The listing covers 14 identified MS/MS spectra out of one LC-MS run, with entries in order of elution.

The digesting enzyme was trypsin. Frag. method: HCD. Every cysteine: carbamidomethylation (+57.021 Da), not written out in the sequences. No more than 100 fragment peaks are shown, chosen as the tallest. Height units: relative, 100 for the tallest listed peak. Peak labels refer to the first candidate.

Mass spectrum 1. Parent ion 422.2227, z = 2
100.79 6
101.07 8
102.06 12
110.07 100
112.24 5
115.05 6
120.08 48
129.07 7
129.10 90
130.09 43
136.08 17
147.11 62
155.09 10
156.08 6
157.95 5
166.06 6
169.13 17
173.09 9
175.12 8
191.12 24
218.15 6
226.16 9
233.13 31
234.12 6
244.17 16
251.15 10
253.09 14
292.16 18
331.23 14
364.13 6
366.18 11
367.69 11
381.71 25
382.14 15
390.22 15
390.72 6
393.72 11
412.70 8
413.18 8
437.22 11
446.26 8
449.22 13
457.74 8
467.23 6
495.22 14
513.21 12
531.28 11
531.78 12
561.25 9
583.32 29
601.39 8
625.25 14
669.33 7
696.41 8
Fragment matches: y(1) = 147.11 | y(2) = 218.15 | y(3) = 331.23 | y(4) = 446.26 | y(5) = 583.32 | y(5)(2+) = 292.16 | y(6) = 696.41 | b(4) = 513.21 | y(1)-18 = 129.10 | y(1)-17 = 130.09 | a(2) = 233.13 | precursor-64(2+) = 390.22 | internal LHD = 366.18 | internal HDLA = 437.22 | immonium H = 110.07
Best hit: M(+15.99)LHDLAK (almost certain, 99%)
Elemental formula: C36H62N10O11S
Backbone bonds with an ion: 6 of 6
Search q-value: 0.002

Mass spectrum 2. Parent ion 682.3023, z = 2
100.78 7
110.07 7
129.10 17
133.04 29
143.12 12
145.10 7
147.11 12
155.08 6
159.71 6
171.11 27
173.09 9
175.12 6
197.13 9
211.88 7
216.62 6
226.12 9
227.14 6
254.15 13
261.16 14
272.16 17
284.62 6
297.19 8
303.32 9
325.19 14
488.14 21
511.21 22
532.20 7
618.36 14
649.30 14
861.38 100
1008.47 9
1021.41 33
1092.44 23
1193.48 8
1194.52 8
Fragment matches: y(1) = 147.11 | y(2) = 261.16 | y(5) = 649.30 | y(7) = 861.38 | y(8) = 1021.41 | y(8)(2+) = 511.21 | y(9) = 1092.44 | y(10) = 1193.48 | b(2) = 171.11 | b(3) = 272.16 | y(1)-18 = 129.10 | b(3)-18 = 254.15 | b(4)-18 = 325.19 | a(2) = 143.12 | internal AT-28 = 145.10 | internal AT-18 = 155.08 | internal AT = 173.09 | internal PDCD = 488.14 | immonium C(cam) = 133.04
Best hit: VATACPDCDINK (almost certain, 99%)
Elemental formula: C54H90N16O21S2
Backbone bonds with an ion: 7 of 11
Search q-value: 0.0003

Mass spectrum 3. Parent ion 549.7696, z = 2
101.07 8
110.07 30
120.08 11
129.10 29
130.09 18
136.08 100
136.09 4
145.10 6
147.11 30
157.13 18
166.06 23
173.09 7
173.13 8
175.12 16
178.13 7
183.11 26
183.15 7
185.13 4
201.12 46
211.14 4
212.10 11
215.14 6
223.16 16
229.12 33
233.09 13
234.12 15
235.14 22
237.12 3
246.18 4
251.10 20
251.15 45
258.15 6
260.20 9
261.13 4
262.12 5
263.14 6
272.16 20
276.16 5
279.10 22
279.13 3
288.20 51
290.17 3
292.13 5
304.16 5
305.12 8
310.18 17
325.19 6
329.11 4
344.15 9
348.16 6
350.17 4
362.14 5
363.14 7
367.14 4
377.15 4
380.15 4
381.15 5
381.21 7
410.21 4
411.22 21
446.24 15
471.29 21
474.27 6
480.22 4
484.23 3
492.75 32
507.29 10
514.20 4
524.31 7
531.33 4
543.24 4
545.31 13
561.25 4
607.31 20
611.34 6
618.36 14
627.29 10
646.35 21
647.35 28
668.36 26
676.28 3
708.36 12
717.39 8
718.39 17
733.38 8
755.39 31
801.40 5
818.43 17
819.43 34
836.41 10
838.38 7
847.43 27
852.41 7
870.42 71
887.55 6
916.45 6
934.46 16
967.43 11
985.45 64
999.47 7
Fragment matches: y(1) = 147.11 | y(2) = 310.18 | y(3) = 411.22 | y(4) = 524.31 | y(5) = 611.34 | y(6) = 668.36 | y(7) = 755.39 | y(8) = 870.42 | y(9) = 985.45 | b(2) = 229.12 | b(3) = 344.15 | y(1)-18 = 129.10 | y(1)-17 = 130.09 | y(8)-18 = 852.41 | y(9)-18 = 967.43 | a(2) = 201.12 | internal GSL = 258.15 | immonium Y = 136.08
Best hit: LDDSGSLTYK (almost certain, 99%)
Elemental formula: C47H75N11O19
Backbone bonds with an ion: 9 of 9
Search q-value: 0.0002

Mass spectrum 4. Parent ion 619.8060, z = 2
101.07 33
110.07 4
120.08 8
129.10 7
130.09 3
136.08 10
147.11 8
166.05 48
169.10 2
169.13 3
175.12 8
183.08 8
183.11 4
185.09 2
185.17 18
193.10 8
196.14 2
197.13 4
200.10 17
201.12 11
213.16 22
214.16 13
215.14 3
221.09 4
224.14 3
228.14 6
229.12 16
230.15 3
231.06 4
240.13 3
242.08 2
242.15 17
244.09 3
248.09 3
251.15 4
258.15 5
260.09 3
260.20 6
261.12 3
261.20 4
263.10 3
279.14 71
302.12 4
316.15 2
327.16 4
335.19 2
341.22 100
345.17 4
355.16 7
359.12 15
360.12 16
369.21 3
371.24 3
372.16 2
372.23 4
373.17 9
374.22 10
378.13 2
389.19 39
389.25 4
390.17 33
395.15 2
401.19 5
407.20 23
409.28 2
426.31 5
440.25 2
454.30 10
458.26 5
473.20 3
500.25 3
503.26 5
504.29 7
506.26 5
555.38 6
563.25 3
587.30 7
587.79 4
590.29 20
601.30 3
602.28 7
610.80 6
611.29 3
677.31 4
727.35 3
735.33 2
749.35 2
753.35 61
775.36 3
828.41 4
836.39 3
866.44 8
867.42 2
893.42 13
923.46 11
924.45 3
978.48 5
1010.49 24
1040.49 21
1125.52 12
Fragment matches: y(1) = 175.12 | y(3) = 374.22 | y(4) = 503.26 | y(5) = 590.29 | y(6) = 753.35 | y(7) = 866.44 | y(8) = 923.46 | y(9) = 1010.49 | y(10) = 1125.52 | b(2) = 229.12 | b(3) = 316.15 | b(4) = 373.17 | b(4)-18 = 355.16 | a(2) = 201.12 | precursor-18(2+) = 610.80 | precursor-17(2+) = 611.29 | internal SGI-18 = 240.13 | internal DSG-18 = 242.08 | internal SGI = 258.15 | internal DSG = 260.09 | immonium Q = 101.07 | immonium Y = 136.08
Best hit: LDSGIYSEAQR (almost certain, 99%)
Elemental formula: C52H83N15O20
Backbone bonds with an ion: 9 of 10
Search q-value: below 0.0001

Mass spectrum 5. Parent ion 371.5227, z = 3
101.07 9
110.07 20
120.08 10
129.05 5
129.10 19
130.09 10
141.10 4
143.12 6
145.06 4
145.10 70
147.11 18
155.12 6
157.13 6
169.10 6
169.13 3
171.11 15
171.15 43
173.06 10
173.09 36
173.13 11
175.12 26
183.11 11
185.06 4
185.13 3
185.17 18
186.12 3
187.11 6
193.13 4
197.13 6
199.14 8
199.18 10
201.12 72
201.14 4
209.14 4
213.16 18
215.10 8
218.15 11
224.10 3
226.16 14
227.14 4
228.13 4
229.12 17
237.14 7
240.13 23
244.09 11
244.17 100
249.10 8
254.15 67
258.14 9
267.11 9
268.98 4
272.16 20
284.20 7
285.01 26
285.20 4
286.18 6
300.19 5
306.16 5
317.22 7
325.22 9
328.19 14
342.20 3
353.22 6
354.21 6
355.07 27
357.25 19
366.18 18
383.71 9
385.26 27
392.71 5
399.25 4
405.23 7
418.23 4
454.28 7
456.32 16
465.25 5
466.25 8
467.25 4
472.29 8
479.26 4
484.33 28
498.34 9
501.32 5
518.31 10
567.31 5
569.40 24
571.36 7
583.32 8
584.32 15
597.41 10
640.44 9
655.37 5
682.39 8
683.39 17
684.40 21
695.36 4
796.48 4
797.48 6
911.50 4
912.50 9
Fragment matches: y(1) = 175.12 | y(2) = 306.16 | y(3) = 405.23 | y(4) = 518.31 | y(5) = 655.37 | y(5)(2+) = 328.19 | y(6)(2+) = 392.71 | y(6)-18(2+) = 383.71 | immonium H = 110.07
Best hit: DNVEHLVMR (highly likely, 90%)
Elemental formula: C46H77N15O15S
Backbone bonds with an ion: 6 of 8
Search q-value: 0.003

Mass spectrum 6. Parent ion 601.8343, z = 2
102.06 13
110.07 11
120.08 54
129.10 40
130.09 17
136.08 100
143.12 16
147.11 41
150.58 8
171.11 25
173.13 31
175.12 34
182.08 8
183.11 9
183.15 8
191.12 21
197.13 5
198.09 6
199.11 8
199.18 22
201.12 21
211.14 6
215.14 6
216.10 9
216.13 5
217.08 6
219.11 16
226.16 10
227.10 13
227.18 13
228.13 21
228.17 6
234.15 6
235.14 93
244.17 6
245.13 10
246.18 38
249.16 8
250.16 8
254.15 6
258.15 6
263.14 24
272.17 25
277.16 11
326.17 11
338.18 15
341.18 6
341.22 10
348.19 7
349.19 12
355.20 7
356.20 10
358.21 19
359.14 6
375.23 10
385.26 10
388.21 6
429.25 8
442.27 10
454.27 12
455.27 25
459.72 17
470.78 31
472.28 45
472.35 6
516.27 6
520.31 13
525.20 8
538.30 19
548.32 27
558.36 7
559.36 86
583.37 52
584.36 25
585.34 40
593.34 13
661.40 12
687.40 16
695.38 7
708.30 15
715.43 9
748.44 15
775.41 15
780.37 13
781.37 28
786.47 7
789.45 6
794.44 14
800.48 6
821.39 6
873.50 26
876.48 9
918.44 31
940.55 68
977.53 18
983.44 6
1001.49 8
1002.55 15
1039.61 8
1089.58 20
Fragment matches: y(1) = 147.11 | y(2) = 246.18 | y(4) = 472.35 | y(6) = 715.43 | y(7) = 786.47 | y(8) = 873.50 | y(9) = 1002.55 | y(10) = 1089.58 | b(2) = 201.12 | y(1)-18 = 129.10 | y(1)-17 = 130.09 | y(2)-18 = 228.17 | y(5)-17 = 584.36 | b(2)-18 = 183.11 | a(2) = 173.13 | immonium E = 102.06
Best hit: LSESANELIVK (highly likely, 90%)
Elemental formula: C52H91N13O19
Backbone bonds with an ion: 8 of 10
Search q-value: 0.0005

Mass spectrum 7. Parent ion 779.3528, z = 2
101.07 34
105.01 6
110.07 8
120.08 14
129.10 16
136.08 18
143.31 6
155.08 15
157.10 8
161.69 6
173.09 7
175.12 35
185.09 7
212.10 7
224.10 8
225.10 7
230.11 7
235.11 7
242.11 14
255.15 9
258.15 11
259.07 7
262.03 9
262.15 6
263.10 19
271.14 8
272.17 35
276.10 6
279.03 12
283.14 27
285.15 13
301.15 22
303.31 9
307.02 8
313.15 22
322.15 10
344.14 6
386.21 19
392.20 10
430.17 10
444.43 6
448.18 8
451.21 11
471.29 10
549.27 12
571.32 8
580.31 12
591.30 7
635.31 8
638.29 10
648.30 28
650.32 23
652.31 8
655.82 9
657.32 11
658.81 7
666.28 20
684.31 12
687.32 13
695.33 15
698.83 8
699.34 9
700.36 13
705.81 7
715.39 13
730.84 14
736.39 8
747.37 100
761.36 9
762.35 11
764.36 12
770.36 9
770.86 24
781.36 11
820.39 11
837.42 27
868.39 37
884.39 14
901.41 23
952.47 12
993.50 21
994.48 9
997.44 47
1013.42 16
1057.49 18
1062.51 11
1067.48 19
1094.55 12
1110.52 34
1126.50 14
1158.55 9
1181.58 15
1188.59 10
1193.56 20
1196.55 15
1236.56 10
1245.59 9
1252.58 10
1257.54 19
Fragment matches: y(1) = 175.12 | y(4) = 580.31 | y(5) = 695.33 | y(7) = 952.47 | y(8) = 1067.48 | y(9) = 1196.55 | y(10)(2+) = 648.30 | y(11)(2+) = 705.81 | b(2) = 263.10 | a(2) = 235.11 | precursor-18(2+) = 770.36 | immonium F = 120.08 | immonium Y = 136.08
Best hit: FDVEDEKDIYER (almost certain, 99%)
Elemental formula: C68H100N16O26
Backbone bonds with an ion: 8 of 11
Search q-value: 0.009

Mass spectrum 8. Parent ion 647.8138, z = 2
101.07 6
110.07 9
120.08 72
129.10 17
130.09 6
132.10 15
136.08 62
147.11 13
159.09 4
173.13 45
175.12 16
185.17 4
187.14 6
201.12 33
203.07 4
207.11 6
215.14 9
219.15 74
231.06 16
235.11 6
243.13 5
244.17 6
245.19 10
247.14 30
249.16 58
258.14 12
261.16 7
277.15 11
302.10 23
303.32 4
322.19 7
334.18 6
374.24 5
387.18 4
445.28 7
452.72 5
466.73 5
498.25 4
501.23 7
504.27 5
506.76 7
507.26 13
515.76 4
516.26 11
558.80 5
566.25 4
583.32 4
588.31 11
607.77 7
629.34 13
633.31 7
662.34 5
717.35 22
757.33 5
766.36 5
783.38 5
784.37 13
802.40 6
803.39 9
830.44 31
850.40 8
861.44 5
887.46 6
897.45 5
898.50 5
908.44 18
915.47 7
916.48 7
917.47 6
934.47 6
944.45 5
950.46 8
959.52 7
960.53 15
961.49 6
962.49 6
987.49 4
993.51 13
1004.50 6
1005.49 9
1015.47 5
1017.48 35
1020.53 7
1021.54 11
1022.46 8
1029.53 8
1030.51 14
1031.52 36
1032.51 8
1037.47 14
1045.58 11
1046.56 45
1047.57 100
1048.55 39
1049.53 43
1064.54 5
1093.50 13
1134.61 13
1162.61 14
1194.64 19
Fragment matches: y(1) = 147.11 | y(4) = 504.27 | y(5) = 633.31 | y(7) = 908.44 | y(8) = 1037.47 | b(3) = 258.14 | b(4) = 387.18 | y(1)-18 = 129.10 | y(1)-17 = 130.09 | immonium Q = 101.07 | immonium F = 120.08
Best hit: SGIEFQEDIEK (highly likely, 90%)
Elemental formula: C56H87N13O22
Backbone bonds with an ion: 5 of 10
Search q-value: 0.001

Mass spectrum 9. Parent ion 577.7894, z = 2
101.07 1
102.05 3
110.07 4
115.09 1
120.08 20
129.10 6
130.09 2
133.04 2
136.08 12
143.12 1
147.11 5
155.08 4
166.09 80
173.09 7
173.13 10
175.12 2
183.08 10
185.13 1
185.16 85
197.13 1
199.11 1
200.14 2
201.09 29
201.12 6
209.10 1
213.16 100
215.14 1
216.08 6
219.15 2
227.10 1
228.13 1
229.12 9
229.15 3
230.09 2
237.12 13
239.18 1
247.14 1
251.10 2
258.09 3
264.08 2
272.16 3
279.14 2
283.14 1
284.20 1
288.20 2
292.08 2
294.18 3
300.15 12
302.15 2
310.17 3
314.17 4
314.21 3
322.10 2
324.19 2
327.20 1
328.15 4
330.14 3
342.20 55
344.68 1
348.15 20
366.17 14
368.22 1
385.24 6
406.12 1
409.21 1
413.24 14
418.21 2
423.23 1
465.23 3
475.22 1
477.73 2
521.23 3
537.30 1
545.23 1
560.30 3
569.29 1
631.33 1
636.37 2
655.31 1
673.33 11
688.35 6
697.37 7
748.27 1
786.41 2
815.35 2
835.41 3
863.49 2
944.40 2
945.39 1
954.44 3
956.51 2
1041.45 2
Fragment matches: y(1) = 147.11 | y(2) = 310.17 | y(4) = 537.30 | y(5) = 636.37 | y(7) = 863.49 | b(2) = 292.08 | b(3) = 406.12 | y(1)-18 = 129.10 | y(1)-17 = 130.09 | a(1) = 133.04 | a(2) = 264.08 | immonium Y = 136.08
Best hit: CMNIVNIYK (highly likely, 90%)
Elemental formula: C50H83N13O14S2
Backbone bonds with an ion: 6 of 8
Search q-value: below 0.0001

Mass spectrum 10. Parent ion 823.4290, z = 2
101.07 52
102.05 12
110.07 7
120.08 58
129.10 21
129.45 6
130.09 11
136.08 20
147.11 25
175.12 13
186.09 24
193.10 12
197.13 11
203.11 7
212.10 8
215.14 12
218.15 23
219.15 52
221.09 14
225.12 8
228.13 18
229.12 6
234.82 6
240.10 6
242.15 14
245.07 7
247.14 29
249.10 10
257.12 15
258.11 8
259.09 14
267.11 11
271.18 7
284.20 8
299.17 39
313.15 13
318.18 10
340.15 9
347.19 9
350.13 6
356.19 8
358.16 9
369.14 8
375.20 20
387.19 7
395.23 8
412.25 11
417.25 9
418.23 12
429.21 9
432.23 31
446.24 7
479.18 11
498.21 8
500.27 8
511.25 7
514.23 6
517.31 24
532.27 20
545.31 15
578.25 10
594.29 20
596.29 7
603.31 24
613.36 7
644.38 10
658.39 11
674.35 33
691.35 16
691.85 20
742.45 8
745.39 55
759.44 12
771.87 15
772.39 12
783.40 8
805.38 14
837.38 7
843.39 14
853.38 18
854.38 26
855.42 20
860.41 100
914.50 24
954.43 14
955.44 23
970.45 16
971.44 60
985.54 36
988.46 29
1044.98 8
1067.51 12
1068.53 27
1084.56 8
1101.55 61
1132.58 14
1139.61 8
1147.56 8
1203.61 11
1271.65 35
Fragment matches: y(1) = 175.12 | y(3) = 417.25 | y(4) = 545.31 | y(5) = 658.39 | b(4) = 446.24 | b(7) = 745.39 | b(9) = 988.46 | b(10) = 1101.55 | y(2)-17 = 271.18 | b(4)-17 = 429.21 | b(9)-18 = 970.45 | b(9)-17 = 971.44 | immonium Q = 101.07 | immonium E = 102.05
Best hit: RSTTELGENLQELR (highly likely, 90%)
Elemental formula: C67H116N22O26
Backbone bonds with an ion: 6 of 13
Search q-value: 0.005

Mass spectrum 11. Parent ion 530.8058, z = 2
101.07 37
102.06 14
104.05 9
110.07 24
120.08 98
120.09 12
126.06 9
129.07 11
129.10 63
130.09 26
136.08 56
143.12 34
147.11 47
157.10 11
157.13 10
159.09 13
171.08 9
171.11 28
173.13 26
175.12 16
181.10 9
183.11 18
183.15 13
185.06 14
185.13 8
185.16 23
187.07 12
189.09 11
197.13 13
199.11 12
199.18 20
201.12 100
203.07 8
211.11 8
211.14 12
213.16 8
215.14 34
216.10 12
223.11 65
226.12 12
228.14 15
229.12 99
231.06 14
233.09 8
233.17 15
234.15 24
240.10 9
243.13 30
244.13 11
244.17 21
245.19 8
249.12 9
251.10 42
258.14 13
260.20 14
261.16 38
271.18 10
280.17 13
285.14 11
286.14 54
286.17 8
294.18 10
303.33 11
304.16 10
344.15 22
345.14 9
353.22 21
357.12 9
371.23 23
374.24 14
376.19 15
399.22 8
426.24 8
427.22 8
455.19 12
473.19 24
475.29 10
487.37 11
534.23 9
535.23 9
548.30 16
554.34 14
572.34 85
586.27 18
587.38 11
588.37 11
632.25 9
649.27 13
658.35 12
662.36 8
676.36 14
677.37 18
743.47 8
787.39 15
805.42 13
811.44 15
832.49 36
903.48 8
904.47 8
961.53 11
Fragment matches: y(1) = 147.11 | y(2) = 261.16 | y(3) = 374.24 | y(4) = 475.29 | y(5) = 572.34 | y(7) = 832.49 | y(8) = 961.53 | b(2) = 229.12 | b(3) = 376.19 | y(1)-18 = 129.10 | y(1)-17 = 130.09 | y(2)-17 = 244.13 | y(5)-18 = 554.34 | b(2)-18 = 211.11 | a(2) = 201.12 | internal PTLN = 426.24 | immonium E = 102.06 | immonium F = 120.08
Best hit: VEFLPTLNK (almost certain, 99%)
Elemental formula: C50H81N11O14
Backbone bonds with an ion: 8 of 8
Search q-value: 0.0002

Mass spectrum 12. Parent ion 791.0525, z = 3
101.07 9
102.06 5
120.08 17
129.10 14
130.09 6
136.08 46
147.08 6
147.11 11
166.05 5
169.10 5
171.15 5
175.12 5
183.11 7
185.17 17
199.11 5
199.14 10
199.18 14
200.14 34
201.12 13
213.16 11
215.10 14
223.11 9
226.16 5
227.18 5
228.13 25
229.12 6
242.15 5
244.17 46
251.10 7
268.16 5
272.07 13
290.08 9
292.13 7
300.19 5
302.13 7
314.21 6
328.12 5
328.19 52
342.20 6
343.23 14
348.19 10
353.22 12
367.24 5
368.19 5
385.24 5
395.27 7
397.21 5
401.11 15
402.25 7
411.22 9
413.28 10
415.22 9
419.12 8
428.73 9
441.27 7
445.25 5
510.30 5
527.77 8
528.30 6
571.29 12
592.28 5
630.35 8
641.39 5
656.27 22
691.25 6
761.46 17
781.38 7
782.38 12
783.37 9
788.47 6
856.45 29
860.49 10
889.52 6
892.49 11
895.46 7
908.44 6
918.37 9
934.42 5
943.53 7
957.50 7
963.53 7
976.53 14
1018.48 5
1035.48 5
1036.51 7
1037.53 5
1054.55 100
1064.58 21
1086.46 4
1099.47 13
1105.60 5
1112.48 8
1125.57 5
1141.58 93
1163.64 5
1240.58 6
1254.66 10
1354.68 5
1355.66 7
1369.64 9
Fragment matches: y(1) = 147.11 | y(2) = 244.17 | y(3) = 343.23 | y(6) = 641.39 | y(7) = 788.47 | y(8) = 889.52 | y(9) = 976.53 | y(12) = 1354.68 | b(2) = 228.13 | b(10) = 918.37 | y(1)-18 = 129.10 | y(1)-17 = 130.09 | y(2)-18 = 226.16 | b(4)-18 = 368.19 | b(12)-18 = 1086.46 | a(2) = 200.14 | internal DVS = 302.13 | immonium Q = 101.07 | immonium F = 120.08 | immonium Y = 136.08
Best hit: NLSASGDSADVSYQSTFANIVPK (highly likely, 90%)
Elemental formula: C102H159N27O38
Backbone bonds with an ion: 10 of 22
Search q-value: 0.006

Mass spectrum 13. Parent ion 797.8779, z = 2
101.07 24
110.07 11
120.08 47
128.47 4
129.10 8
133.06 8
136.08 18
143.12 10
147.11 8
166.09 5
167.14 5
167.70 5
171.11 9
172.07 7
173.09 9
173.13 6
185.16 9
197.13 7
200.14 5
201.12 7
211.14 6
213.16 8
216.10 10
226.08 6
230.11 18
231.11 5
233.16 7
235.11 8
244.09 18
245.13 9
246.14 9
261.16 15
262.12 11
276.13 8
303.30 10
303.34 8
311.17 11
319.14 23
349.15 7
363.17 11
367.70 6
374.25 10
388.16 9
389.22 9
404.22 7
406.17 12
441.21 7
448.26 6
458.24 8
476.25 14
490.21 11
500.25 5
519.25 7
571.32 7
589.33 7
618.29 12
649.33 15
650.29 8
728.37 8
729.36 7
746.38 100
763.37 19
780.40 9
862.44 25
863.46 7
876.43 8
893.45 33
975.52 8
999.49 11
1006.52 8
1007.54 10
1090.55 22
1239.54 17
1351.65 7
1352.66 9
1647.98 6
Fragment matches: y(4) = 404.22 | y(5) = 519.25 | y(6) = 650.29 | y(7) = 763.37 | y(8) = 862.44 | y(9) = 975.52 | y(10) = 1090.55 | y(12) = 1351.65 | b(2) = 244.09 | b(2)-18 = 226.08 | a(2) = 216.10 | internal TAG = 230.11 | immonium Q = 101.07 | immonium F = 120.08 | y(12) M+1 = 1352.66
Best hit: DQNFDIVLMDTAGR (almost certain, 99%)
Elemental formula: C67H107N19O24S
Backbone bonds with an ion: 8 of 13
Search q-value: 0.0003

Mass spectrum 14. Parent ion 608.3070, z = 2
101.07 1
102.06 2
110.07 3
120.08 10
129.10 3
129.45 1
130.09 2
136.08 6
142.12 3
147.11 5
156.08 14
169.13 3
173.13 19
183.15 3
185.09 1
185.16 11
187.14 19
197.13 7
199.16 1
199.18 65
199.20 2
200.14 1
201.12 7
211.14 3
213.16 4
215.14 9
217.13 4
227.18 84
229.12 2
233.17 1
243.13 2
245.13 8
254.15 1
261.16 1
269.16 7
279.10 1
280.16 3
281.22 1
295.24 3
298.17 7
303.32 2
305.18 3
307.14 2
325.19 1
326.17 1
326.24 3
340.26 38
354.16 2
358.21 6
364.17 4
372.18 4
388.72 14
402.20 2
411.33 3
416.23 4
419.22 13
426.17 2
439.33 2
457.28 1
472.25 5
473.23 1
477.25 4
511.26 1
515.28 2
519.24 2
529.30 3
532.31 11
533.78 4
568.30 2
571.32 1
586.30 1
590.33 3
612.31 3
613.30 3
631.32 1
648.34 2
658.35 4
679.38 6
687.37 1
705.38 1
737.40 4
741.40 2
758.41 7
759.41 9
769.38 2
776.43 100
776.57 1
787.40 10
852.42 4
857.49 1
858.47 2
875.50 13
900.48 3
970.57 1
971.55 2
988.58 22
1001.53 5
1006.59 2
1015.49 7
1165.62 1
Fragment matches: y(1) = 147.11 | y(2) = 307.14 | y(3) = 364.17 | y(4) = 477.25 | y(5) = 590.33 | y(6) = 737.40 | y(7) = 852.42 | y(8) = 1015.49 | b(2) = 201.12 | y(1)-18 = 129.10 | y(1)-17 = 130.09 | a(2) = 173.13 | immonium F = 120.08 | immonium Y = 136.08
Best hit: SIYDFILGCK (highly likely, 90%)
Elemental formula: C56H86N12O16S
Backbone bonds with an ion: 8 of 9
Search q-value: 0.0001